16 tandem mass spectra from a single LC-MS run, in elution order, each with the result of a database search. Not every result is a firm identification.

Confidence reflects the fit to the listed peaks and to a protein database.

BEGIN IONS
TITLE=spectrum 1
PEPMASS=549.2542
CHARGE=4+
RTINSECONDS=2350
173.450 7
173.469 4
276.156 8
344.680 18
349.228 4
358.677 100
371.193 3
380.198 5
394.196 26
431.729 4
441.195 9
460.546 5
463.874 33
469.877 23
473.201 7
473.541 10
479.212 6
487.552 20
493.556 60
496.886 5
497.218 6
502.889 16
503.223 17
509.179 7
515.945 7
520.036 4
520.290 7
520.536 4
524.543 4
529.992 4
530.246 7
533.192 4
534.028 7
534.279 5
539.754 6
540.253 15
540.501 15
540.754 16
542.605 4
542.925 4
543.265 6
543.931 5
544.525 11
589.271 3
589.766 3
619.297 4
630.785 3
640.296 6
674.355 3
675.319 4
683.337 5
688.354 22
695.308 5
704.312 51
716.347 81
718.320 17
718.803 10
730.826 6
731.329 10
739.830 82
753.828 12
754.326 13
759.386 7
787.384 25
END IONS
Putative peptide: VTHETSAHEGQTEAPS(fo)IDEK, probability 35%; or none of these, probability 65%
Neutral mass: 2192.988 Da
Peak identities:
mz,ion
276.16,y2 +EK
619.30,y5 +S(fo)ID
716.35,y6 +P
358.68,y6²⁺
787.38,y7 +A
394.20,y7²⁺
589.27,b11²⁺
704.31,b13²⁺ +TE
469.88,b13³⁺
739.83,b14²⁺ +A
493.56,b14³⁺
630.79,b12-H2O²⁺
695.31,b13-H2O²⁺
730.83,b14-H2O²⁺
731.33,b14-H2O²⁺+i

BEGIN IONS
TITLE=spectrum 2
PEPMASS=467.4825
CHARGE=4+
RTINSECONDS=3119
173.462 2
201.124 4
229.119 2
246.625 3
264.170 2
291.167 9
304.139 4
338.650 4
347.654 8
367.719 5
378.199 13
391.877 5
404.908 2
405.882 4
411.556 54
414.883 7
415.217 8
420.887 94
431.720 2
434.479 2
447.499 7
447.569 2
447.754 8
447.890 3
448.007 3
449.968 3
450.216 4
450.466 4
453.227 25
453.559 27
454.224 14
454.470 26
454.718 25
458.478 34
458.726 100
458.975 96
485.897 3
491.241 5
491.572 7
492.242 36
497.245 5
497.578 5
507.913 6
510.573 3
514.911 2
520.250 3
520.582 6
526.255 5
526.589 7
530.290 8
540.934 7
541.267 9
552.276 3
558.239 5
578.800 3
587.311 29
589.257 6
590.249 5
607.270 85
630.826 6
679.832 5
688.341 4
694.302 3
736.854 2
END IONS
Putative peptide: DLVHRLPGGNNSN(deam)NSGSK, probability 90%
Protein match: Catenin delta-2 (Ctnnd2, O35927) | Neutral mass: 1865.901 Da | Residues whose order the peaks leave open: D1-L2, V3-L6, P7-N10, G16-K18
Peak identities:
mz,ion
291.17,y3 +GSK
378.20,y4 +S
492.24,y5 +N
246.63,y5²⁺
607.27,y6 +N(deam)
304.14,y6²⁺
694.30,y7 +S
347.65,y7²⁺
229.12,b2 +DL
367.72,b6²⁺
530.29,b10²⁺
587.31,b11²⁺ +N
391.88,b11³⁺
630.83,b12²⁺ +S
420.89,b12³⁺
688.34,b13²⁺ +N(deam)
497.25,b14³⁺ +N
526.26,b15³⁺ +S
589.26,y6-H2O
590.25,y6-NH3
338.65,y7-H2O²⁺
558.24,y12-H2O²⁺
578.80,b11-NH3²⁺
679.83,b13-NH3²⁺
736.85,b14-NH3²⁺
201.12,a2
497.58,b14³⁺+i
526.59,b15³⁺+i

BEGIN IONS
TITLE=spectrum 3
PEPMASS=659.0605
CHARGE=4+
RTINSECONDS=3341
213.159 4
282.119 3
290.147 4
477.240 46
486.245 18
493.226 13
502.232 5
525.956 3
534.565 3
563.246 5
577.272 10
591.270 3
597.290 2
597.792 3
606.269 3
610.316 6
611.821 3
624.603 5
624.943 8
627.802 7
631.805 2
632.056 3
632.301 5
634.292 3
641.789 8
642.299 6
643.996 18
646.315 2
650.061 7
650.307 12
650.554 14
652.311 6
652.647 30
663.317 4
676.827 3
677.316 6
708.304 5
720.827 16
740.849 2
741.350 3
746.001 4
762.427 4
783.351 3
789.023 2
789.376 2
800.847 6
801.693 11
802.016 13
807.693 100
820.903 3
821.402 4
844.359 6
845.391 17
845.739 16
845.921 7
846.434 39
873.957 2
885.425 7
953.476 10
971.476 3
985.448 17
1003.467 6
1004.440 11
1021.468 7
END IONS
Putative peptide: VLGQLHGGPSSC(cam)S(fo)ATGTNRSDQYGR, probability 15%; or VLGQLHGGPSSC(cam)SAT(fo)GTNRSDQYGR, probability 15%; or none of these, probability 70%
Neutral mass: 2632.213 Da
Peak identities under the best match:
mz,ion
577.27,y10²⁺
627.80,y11²⁺ +T
663.32,y12²⁺ +A
720.83,y13²⁺ +S(fo)
800.85,y14²⁺ +C(cam)
844.36,y15²⁺ +S
563.25,y15³⁺
624.60,y17³⁺ +PS
708.30,y20³⁺ +HGG
746.00,y21³⁺ +L
807.69,y23³⁺ +GQ
845.39,y24³⁺ +L
634.29,y24⁴⁺
213.16,b2 +VL
762.43,b8
597.29,b12²⁺
740.85,b15²⁺ +S(fo)AT
597.79,b12²⁺+i
624.94,y17³⁺+i
741.35,b15²⁺+i

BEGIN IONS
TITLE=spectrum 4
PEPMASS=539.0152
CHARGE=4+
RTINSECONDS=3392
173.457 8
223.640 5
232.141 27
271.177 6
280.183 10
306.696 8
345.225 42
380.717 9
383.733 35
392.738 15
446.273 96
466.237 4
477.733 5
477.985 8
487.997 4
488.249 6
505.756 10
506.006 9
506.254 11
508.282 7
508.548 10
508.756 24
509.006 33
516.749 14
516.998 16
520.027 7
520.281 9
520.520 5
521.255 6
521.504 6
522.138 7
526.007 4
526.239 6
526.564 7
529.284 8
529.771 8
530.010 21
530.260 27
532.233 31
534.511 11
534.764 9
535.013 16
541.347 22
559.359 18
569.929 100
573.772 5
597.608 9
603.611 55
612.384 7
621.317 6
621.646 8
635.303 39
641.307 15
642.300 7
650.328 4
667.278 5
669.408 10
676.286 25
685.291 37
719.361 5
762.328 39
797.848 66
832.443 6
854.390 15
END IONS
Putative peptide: DASPGRGS(fo)HSQSSSPGALTLGR, probability 5%; or DASPGRGSHS(fo)QSSSPGALTLGR, probability 5%; or DASPGRGSHSQS(fo)SSPGALTLGR, probability 5%; or DASPGRGSHSQSS(fo)SPGALTLGR, probability 5%; or none of these, probability 80%
Neutral mass: 2152.032 Da
Peak identities under the best match:
mz,ion
232.14,y2 +GR
345.23,y3 +L
446.27,y4 +T
223.64,y4²⁺
559.36,y5 +L
280.18,y5²⁺
392.74,y8²⁺ +PGA
641.31,b7
685.29,b14²⁺
762.33,b16²⁺ +PG
797.85,b17²⁺ +A
532.23,b17³⁺
854.39,b18²⁺ +L
569.93,b18³⁺
603.61,b19³⁺ +T
541.35,y5-H2O
271.18,y5-H2O²⁺
612.38,y6-H2O
306.70,y6-H2O²⁺
669.41,y7-H2O
383.73,y8-H2O²⁺
676.29,b14-H2O²⁺
534.51,precursor-H2O⁴⁺
534.76,precursor-NH3⁴⁺
535.01,precursor-NH3⁴⁺+i

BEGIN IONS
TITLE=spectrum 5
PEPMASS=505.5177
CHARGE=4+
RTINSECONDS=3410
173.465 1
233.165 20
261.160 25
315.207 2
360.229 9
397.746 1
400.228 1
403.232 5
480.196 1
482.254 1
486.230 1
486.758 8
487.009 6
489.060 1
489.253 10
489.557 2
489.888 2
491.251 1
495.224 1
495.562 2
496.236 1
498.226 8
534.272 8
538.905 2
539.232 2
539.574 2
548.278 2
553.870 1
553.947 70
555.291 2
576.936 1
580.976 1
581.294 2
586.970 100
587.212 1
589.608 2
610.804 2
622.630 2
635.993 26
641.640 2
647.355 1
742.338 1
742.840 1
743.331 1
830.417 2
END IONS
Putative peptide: IFVPARN(deam)NMQSGVNNTKK, probability 40%; or none of these, probability 60%
Neutral mass: 2018.042 Da
Peak identities:
mz,ion
610.80,y11²⁺
830.42,y15²⁺
553.95,y15³⁺
586.97,y16³⁺ +V
635.99,y17³⁺ +F
261.16,b2 +IF
360.23,b3 +V
400.23,b7²⁺
233.17,a2

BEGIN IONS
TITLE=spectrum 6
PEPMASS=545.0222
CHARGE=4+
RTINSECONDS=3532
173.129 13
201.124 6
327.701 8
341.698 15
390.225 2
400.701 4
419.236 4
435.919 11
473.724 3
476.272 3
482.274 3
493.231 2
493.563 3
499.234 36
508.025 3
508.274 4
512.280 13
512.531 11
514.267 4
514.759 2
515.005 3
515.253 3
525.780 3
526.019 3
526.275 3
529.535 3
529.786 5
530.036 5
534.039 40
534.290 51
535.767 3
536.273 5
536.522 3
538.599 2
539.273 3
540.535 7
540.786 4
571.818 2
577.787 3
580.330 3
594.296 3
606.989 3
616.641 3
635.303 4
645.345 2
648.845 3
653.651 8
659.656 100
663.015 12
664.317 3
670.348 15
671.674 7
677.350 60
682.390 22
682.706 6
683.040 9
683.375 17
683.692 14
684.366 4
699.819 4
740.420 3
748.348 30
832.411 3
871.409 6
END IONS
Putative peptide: SIERPVPEN(deam)GHMGPAQTEVK, probability 70%; or none of these, probability 30%
Neutral mass: 2176.060 Da
Peak identities:
mz,ion
476.27,y4
577.79,y11²⁺
635.30,y12²⁺ +N(deam)
699.82,y13²⁺ +E
748.35,y14²⁺ +P
499.23,y14³⁺
616.64,y17³⁺ +RPV
659.66,y18³⁺ +E
201.12,b2 +SI
682.39,b6
341.70,b6²⁺
390.23,b7²⁺ +P
173.13,a2
482.27,internal ERPV

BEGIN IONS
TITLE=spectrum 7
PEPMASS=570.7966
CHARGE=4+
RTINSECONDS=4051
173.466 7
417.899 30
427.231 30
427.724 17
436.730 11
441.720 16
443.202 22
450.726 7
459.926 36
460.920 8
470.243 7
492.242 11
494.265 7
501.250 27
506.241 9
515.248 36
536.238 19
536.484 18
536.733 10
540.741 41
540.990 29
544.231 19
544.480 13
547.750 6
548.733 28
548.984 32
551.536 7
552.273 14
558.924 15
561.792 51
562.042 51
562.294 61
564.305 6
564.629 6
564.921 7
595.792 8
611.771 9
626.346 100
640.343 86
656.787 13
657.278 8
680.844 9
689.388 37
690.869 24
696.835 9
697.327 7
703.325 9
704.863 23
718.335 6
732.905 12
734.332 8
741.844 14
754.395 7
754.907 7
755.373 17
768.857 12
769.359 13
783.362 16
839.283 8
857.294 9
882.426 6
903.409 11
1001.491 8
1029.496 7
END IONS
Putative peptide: unknown
Neutral mass: 2279.157 Da

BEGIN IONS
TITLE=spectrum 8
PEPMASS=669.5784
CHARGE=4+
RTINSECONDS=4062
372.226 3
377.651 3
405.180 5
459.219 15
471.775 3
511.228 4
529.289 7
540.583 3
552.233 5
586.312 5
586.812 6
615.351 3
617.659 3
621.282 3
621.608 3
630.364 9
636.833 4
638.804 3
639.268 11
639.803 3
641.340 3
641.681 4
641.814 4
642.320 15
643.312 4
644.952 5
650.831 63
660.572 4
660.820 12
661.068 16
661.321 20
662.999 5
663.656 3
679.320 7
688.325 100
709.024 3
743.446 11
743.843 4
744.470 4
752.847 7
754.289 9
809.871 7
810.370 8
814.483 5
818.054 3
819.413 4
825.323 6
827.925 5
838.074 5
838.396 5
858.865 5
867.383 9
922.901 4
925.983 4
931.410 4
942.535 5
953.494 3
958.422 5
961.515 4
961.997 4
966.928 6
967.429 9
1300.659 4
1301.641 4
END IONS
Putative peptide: KPYQLIAQDNEPEKPVADSET(fo)KM(ox), probability 85%; or none of these, probability 15%
Protein match: Excitatory amino acid transporter 1 (Slc1a3, P56564) | Neutral mass: 2674.284 Da | Residues whose order the peaks leave open: K1-L5, E13-K14, P15-V16, E20-M23
Peak identities:
mz,ion
552.23,y4
639.27,y5 +S
754.29,y6 +D
377.65,y6²⁺
825.32,y7 +A
511.23,y9²⁺ +PV
639.80,y11²⁺ +EK
688.33,y12²⁺ +P
459.22,y12³⁺
752.85,y13²⁺ +E
809.87,y14²⁺ +N
867.38,y15²⁺ +D
931.41,y16²⁺ +Q
621.28,y16³⁺
966.93,y17²⁺ +A
644.95,y17³⁺
630.36,b5
743.45,b6 +I
372.23,b6²⁺
814.48,b7 +A
942.54,b8 +Q
471.78,b8²⁺
529.29,b9²⁺ +D
586.31,b10²⁺ +N
1300.66,b11 +E
650.83,b11²⁺
827.93,b14²⁺ +PEK
925.98,b16²⁺ +PV
617.66,b16³⁺
961.52,b17²⁺ +A
641.34,b17³⁺
405.18,y3-H2O
679.32,y12-H2O²⁺
743.84,y13-H2O²⁺
858.87,y15-NH3²⁺
922.90,y16-NH3²⁺
958.42,y17-NH3²⁺
642.32,b11-NH3²⁺
819.41,b14-NH3²⁺
615.35,internal PYQLI
586.81,b10²⁺+i
810.37,y14²⁺+i
967.43,y17²⁺+i

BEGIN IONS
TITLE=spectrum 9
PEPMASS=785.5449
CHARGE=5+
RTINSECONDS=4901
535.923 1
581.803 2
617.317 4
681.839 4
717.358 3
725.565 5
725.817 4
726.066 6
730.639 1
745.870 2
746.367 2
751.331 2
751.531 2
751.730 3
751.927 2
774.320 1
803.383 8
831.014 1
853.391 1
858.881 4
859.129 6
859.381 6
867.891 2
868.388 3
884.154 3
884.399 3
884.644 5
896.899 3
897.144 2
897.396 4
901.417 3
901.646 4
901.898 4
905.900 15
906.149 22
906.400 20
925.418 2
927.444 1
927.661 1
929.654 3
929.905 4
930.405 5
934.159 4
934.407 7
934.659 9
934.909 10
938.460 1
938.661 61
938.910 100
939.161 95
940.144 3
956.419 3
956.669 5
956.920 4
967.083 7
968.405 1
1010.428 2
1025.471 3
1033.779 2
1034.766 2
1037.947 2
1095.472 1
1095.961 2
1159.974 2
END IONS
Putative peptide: TAMSTPHVAEPAENEHDEQDEN(deam)GAEASAELRADAMAK, probability 90%
Protein match: Moesin (Msn, P26041) | Neutral mass: 3922.688 Da | Residues whose order the peaks leave open: T1-V8, A9-E10, P11-Q19, S27-K37
Peak identities:
mz,ion
581.80,y11²⁺
617.32,y12²⁺ +A
681.84,y13²⁺ +E
717.36,y14²⁺ +A
745.87,y15²⁺ +G
803.38,y16²⁺ +N(deam)
535.92,y16³⁺
867.89,y17²⁺ +E
925.42,y18²⁺ +D
967.08,y27³⁺
1033.78,y29³⁺ +AE
1025.47,b10
1037.95,b19²⁺
1095.47,b20²⁺ +D
730.64,b20³⁺
1159.97,b21²⁺ +E
831.01,b23³⁺ +N(deam)G
859.38,y17-NH3²⁺
746.37,y15²⁺+i
868.39,y17²⁺+i

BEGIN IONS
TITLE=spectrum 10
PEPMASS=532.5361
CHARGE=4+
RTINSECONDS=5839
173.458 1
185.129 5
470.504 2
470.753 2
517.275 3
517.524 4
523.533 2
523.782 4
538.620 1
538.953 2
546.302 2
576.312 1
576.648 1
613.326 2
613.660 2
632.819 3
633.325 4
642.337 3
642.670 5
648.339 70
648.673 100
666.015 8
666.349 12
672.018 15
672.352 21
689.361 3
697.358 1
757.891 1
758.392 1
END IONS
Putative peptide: LAS(fo)TLVHLGEYQAAVDGARK, probability 20%; or LAST(fo)LVHLGEYQAAVDGARK, probability 15%; or none of these, probability 65%
Neutral mass: 2126.115 Da
Peak identities under the best match:
mz,ion
546.30,y5
632.82,y12²⁺
689.36,y13²⁺ +L
757.89,y14²⁺ +H
538.62,y15³⁺ +V
576.31,y16³⁺ +L
648.34,y18³⁺ +S(fo)T
672.02,y19³⁺ +A
185.13,b2 +LA
697.36,b13-H2O²⁺
538.95,y15³⁺+i
576.65,y16³⁺+i
633.33,y12²⁺+i
648.67,y18³⁺+i
672.35,y19³⁺+i
758.39,y14²⁺+i

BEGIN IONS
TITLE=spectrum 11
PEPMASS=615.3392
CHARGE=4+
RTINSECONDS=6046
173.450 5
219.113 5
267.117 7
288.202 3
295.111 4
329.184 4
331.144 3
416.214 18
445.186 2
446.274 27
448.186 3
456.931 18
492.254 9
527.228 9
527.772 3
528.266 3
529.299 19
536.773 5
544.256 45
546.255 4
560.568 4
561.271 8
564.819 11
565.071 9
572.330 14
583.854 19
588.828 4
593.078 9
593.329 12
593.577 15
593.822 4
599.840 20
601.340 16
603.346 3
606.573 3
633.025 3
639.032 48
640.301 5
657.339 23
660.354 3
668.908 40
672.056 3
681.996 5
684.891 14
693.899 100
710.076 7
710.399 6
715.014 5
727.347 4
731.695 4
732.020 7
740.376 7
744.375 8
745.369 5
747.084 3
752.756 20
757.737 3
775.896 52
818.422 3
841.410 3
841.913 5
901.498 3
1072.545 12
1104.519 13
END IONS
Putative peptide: unknown
Neutral mass: 2457.328 Da

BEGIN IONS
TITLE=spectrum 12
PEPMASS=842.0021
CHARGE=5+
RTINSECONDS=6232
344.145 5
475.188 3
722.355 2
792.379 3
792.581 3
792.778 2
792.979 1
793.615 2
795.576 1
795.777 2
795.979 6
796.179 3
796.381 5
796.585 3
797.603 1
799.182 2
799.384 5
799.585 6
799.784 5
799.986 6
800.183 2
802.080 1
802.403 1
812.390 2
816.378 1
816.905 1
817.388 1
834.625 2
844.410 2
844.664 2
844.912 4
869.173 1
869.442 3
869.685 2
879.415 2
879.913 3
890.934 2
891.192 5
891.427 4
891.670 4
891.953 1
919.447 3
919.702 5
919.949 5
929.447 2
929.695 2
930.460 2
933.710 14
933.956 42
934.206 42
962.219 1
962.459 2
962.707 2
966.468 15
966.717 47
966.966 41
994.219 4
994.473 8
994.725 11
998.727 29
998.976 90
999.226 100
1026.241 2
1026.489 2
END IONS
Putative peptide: DVEMGN(deam)SVIEENEMKKPYQLIAQDNEPEKPVADSETK, probability 25%; or DVEMGNSVIEEN(deam)EMKKPYQLIAQDNEPEKPVADSETK, probability 20%; or DVEMGNSVIEENEMKKPYQ(deam)LIAQDNEPEKPVADSETK, probability 5%; or none of these, probability 50%
Neutral mass: 4204.974 Da
Peak identities under the best match:
mz,ion
722.36,y13²⁺
879.42,y16²⁺ +AQD
799.18,y35⁵⁺
344.15,b3 +DVE
475.19,b4 +M
799.38,y35⁵⁺+i
799.59,y35⁵⁺+2i
799.78,y35⁵⁺+3i
879.91,y16²⁺+i

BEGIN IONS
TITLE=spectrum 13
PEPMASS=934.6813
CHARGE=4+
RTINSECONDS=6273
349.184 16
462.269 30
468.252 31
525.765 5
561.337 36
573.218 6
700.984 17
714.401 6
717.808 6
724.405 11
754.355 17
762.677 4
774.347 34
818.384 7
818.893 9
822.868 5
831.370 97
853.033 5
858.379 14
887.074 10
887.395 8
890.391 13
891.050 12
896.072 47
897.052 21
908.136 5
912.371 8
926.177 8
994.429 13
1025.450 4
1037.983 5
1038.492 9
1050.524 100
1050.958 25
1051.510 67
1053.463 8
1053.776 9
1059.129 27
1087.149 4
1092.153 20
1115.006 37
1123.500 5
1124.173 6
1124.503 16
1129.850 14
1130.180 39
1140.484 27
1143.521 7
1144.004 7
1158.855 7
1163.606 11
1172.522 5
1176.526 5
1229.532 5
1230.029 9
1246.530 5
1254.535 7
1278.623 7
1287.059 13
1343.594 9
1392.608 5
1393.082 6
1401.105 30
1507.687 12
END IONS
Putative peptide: HGGYQPSDE(-h2o)HKTDLNPDNLQGGDDLDPNYVLSSR, probability 15%; or HGGYQPSD(-h2o)EHKTDLNPDNLQGGDDLDPNYVLSSR, probability 10%; or HGGYQPSDEHKTD(-h2o)LNPDNLQGGDDLDPNYVLSSR, probability 10%; or none of these, probability 65%
Neutral mass: 3734.696 Da
Peak identities under the best match:
mz,ion
349.18,y3 +SSR
462.27,y4 +L
561.34,y5 +V
724.41,y6 +Y
468.25,y8²⁺ +PN
1050.52,y9 +D
525.77,y9²⁺
1163.61,y10 +L
1278.62,y11 +D
1507.69,y14 +GGD
754.36,y14²⁺
818.38,y15²⁺ +Q
1037.98,y19²⁺
717.81,b13²⁺
774.35,b14²⁺ +L
831.37,b15²⁺ +N
994.43,b18²⁺ +PDN
700.98,b19³⁺ +L
1115.01,b20²⁺ +Q
1143.52,b21²⁺ +G
762.68,b21³⁺
1229.53,b23²⁺ +GD
1287.06,b24²⁺ +D
858.38,b24³⁺
1343.59,b25²⁺ +L
896.07,b25³⁺
1401.11,b26²⁺ +D
1059.13,b29³⁺ +PNY
1092.15,b30³⁺ +V
1129.85,b31³⁺ +L
1158.86,b32³⁺ +S
822.87,b15-NH3²⁺
1392.61,b26-NH3²⁺
818.89,y15²⁺+i
1038.49,y19²⁺+i
1130.18,b31³⁺+i
1230.03,b23²⁺+i

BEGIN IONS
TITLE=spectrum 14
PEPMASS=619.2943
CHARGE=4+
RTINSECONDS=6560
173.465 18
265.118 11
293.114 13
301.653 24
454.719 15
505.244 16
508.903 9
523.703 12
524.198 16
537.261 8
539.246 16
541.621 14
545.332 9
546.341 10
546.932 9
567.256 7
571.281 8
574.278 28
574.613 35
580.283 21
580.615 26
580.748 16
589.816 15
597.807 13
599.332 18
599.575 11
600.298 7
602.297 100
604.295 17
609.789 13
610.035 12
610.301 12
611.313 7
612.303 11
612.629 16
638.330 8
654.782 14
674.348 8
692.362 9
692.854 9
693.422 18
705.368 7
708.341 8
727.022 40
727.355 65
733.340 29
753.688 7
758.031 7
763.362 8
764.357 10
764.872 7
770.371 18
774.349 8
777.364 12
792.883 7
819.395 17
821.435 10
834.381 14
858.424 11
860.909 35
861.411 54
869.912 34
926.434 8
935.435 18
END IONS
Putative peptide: YEDTQHILC(cam)HLNITMPPC(cam)TK with an M+3 precursor, probability 85%; or none of these, probability 15%
Protein match: Ankyrin-1 (Ank1, Q02357) | Neutral mass: 2473.148 Da (M+3 peak) | Residues whose order the peaks leave open: Y1-E2, D3-Q5, H6-I7, L8-C9, H10-N12, P17-K20
Peak identities:
mz,ion
505.24,y4
602.30,y5 +P
301.65,y5²⁺
733.34,y6 +M
834.38,y7 +T
792.88,y13²⁺
612.30,y15³⁺ +HI
727.02,y18³⁺ +DTQ
293.11,b2 +YE
580.75,b9²⁺
508.90,b12³⁺ +HLN
819.40,b13²⁺ +I
869.91,b14²⁺ +T
580.28,b14³⁺
935.44,b15²⁺ +M
727.36,y12-H2O²⁺
860.91,b14-H2O²⁺
861.41,b14-NH3²⁺
926.43,b15-H2O²⁺
265.12,a2
580.62,b14³⁺+i

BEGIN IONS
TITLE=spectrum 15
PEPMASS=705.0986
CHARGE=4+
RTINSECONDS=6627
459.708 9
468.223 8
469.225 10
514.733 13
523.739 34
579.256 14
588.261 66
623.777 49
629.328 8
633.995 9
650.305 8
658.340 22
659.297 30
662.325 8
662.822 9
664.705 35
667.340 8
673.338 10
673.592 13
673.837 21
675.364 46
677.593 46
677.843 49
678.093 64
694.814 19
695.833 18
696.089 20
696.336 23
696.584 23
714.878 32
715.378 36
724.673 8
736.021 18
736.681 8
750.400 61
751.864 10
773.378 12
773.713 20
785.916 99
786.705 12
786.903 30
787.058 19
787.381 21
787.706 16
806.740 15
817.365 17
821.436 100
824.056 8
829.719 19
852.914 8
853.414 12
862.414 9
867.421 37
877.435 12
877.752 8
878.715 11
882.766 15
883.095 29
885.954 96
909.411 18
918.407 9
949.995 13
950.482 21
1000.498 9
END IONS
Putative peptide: AVNRESC(cam)TQEAAALQQQYEEILHK with an M+1 precursor, probability 90%
Protein match: Nesprin-1 (Syne1, Q6ZWR6) | Neutral mass: 2816.365 Da (M+1 peak) | Residues whose order the peaks leave open: A1-V2, N3-C7, Q15-K24
Peak identities:
mz,ion
658.34,y10²⁺
714.88,y11²⁺ +L
750.40,y12²⁺ +A
785.92,y13²⁺ +A
821.44,y14²⁺ +A
885.95,y15²⁺ +E
950.00,y16²⁺ +Q
1000.50,y17²⁺ +T
667.34,y17³⁺
882.77,y22³⁺
662.33,y22⁴⁺
817.37,b7
918.41,b8 +T
459.71,b8²⁺
523.74,b9²⁺ +Q
588.26,b10²⁺ +E
623.78,b11²⁺ +A
659.30,b12²⁺ +A
694.81,b13²⁺ +A
877.44,y15-NH3²⁺
514.73,b9-H2O²⁺
579.26,b10-H2O²⁺
715.38,y11²⁺+i
883.10,y22³⁺+i

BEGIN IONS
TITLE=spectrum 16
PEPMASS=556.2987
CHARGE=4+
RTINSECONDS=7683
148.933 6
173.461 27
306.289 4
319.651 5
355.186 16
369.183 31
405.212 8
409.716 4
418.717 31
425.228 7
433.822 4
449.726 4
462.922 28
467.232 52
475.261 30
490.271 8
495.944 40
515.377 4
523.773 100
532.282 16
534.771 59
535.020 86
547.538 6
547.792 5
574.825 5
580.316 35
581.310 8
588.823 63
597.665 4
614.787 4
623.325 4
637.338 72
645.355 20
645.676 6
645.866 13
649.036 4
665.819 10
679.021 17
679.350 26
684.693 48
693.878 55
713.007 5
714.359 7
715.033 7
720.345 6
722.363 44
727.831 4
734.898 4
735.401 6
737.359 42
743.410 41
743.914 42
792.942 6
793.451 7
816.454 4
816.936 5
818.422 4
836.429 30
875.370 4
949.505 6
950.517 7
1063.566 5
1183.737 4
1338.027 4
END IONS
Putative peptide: AVQHSN(deam)VVINLIGREWETR, probability 65%; or AVQ(deam)HSNVVINLIGREWETR, probability 20%; or none of these, probability 15%
Protein match: NADH dehydrogenase [ubiquinone] 1 alpha subcomplex subunit 9, mitochondrial (Ndufa9, Q9DC69) | Neutral mass: 2221.166 Da
Peak identities under the best match:
mz,ion
405.21,y3 +ETR
467.23,y7²⁺
523.77,y8²⁺ +I
580.32,y9²⁺ +L
637.34,y10²⁺ +N
425.23,y10³⁺
693.88,y11²⁺ +I
462.92,y11³⁺
743.41,y12²⁺ +V
495.94,y12³⁺
792.94,y13²⁺ +V
684.69,y17³⁺
319.65,b6²⁺
737.36,b7 +V
369.18,b7²⁺
836.43,b8 +V
418.72,b8²⁺
949.51,b9 +I
475.26,b9²⁺
1063.57,b10 +N
532.28,b10²⁺
588.82,b11²⁺ +L
816.45,b15²⁺
734.90,y12-NH3²⁺
818.42,b8-H2O
409.72,b8-H2O²⁺
735.40,y12-NH3²⁺+i
743.91,y12²⁺+i
793.45,y13²⁺+i

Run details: Species sampled: Mus musculus. Recorded for this sample: run type: fraction series; strain: C57BL/6; material: cerebellum; extract: synaptosome fraction; treatment: DSSO cross-linking; fraction: SCX fraction 18. Peptides were produced with trypsin as the protease. These are CID spectra acquired on LTQ Orbitrap Elite.